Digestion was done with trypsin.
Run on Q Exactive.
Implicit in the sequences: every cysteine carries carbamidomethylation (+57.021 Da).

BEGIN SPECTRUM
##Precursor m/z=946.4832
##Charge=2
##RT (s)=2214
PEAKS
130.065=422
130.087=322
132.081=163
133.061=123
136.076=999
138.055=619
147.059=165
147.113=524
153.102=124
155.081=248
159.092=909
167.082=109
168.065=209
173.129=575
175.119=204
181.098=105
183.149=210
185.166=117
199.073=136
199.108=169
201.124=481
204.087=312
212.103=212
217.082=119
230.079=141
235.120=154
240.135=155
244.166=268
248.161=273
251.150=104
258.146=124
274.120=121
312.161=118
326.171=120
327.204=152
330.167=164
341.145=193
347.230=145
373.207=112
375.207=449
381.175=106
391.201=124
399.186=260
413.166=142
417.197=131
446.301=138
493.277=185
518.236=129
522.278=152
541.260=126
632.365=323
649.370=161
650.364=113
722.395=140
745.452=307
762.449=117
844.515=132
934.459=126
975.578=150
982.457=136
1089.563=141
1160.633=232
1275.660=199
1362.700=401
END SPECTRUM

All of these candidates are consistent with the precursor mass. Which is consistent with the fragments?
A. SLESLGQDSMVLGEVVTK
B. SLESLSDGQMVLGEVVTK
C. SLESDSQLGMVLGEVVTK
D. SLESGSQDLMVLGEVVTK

B = SLESLSDGQMVLGEVVTK. Number of matched b and y ions: 11 for A, 13 for B, 10 for C and 10 for D.

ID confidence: 0.90
Peak assignments: 130.09 [y1-NH3+], 147.11 [y1+], 173.13 [a2+], 201.12 [b2+], 248.16 [y2+], 312.16 [b3-H2O+], 330.17 [b3+], 347.23 [y3+], 399.19 [b4-H2O+], 417.20 [b4+], 446.30 [y4+], 632.37 [y6+], 745.45 [y7+], 844.52 [y8+], 1160.63 [y11+], 1275.66 [y12+], 1362.70 [y13+]